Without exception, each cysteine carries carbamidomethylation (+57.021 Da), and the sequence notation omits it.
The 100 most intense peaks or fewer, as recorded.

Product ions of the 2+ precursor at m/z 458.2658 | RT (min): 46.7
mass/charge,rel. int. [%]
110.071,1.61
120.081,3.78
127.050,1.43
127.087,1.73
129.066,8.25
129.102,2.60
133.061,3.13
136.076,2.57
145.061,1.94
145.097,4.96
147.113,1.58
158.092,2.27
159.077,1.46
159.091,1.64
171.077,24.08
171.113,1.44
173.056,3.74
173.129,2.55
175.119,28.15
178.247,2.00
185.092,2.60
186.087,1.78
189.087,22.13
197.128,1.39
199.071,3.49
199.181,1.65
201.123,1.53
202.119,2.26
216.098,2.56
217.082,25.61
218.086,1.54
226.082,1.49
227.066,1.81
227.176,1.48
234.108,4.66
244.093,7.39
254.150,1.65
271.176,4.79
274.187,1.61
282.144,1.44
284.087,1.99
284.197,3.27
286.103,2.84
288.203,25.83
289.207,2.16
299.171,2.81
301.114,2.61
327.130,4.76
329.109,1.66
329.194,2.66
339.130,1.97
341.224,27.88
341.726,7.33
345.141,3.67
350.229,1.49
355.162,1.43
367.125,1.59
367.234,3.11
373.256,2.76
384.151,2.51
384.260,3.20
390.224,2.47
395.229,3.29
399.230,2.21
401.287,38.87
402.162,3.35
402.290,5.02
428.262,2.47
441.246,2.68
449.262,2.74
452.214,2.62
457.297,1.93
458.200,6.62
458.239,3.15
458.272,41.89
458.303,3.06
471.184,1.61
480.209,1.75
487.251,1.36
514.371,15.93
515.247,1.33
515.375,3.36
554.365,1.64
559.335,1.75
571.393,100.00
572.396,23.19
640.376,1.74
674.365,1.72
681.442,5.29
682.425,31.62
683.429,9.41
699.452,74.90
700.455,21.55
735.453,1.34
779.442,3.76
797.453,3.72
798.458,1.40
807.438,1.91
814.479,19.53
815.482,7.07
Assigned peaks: y1 (175.12) | y2 (288.20) | y3 (401.29) | y4 (514.37) | y5 (571.39) | y6 (699.45) | y6^2 (350.23) | y7 (814.48) | b2 (217.08) | b3 (345.14) | b4 (402.16) | b5 (515.25) | y1-NH3 (158.09) | y2-NH3 (271.18) | y3-NH3 (384.26) | y5-NH3 (554.37) | y6-NH3 (682.43) | y7-NH3 (797.45) | y7-NH3^2 (399.23) | b2-H2O (199.07) | b3-H2O (327.13) | b4-H2O (384.15) | a2 (189.09) | a5 (487.25) | prec-H2O^2 (449.26) | int. GL (171.11) | int. QG (186.09) | int. LL-CO (199.18) | int. DQ-CO (216.10) | int. LL (227.18) | int. DQ (244.09) | int. GLL (284.20) | int. QGL (299.17) | int. DQG (301.11) | b2+i (218.09) | y2+i (289.21) | y3+i (402.29) | y4+i (515.38) | y5+i (572.40) | y6-NH3+i (683.43) | y6+i (700.46) | y7-NH3+i (798.46) | y7+i (815.48)
Candidate: TDQGLLLR (0.99)
Monoisotopic mass: 914.5185 Da
Precursor mass error: -1.6 ppm
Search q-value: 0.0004
Observed mass: 914.517 Da
Residues whose order the peaks leave open: none

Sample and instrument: Species: Homo sapiens. The proteins were cleaved with trypsin. The instrument was Orbitrap Fusion Lumos, and the fragmentation method was HCD.